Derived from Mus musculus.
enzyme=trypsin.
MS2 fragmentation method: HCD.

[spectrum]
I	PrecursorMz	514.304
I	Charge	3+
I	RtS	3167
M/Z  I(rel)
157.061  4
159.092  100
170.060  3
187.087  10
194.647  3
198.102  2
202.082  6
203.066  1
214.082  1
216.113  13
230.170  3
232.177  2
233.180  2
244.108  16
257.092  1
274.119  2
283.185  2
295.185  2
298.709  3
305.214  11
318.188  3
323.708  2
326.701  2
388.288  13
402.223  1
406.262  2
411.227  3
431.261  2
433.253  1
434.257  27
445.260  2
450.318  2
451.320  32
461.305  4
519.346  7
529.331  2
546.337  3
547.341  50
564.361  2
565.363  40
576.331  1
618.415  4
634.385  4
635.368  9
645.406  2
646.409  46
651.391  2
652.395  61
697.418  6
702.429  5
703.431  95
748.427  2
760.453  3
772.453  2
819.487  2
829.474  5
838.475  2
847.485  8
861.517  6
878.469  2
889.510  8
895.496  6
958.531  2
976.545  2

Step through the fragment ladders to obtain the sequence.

Given a precursor m/z of 514.304 and a charge of 3+, the neutral mass equals 1539.890 Da.

y fragments, read from the C-terminus, starting with one water and one proton (19.018):
y1 451.320: +432.302 = K(+304.21)
y2 565.363: +114.043 = N
y3 652.395: +87.032 = S
y4 838.475: +186.080 = W
y5 895.496: +57.021 = G
Interval from the last y ion to the full peptide (MH+): 645.40 = unidentified residues

The b ions, taken from the N-terminus, build up from a proton (1.007):
b1 434.257: +433.250 = E with the terminal +304.21
b2 547.341: +113.084 = L/I
b3 646.409: +99.068 = V
b4 703.431: +57.022 = G
b5 889.510: +186.079 = W
b6 976.545: +87.035 = S
Difference between MH+ less water and the last b ion: 546.34 = possibly K(+304.21) + N

Matched to (tmtpro)-EIVGWSNK(tmtpro), 1539.891 Da calc. These steps cannot tell L from I.

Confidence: 99%
Ions assigned: y1 451.320, y2 565.363, y2^2+ 283.185, y3 652.395, y3^2+ 326.701, y4 838.475, y5 895.496, b1 434.257, b2 547.341, b3 646.409, b4 703.431, b5 889.510, b6 976.545, y3-18 634.385, y3-17 635.368, y3-17^2+ 318.188, y4-17^2+ 411.227, y5-17 878.469, b2-18 529.331, b6-18 958.531, a1 406.262, a2 519.346, a3 618.415, a5 861.517, int. SN 202.082, int. GW-28 216.113, int. GW 244.108, int. WS 274.119, imm. W 159.092, tag ion 305.214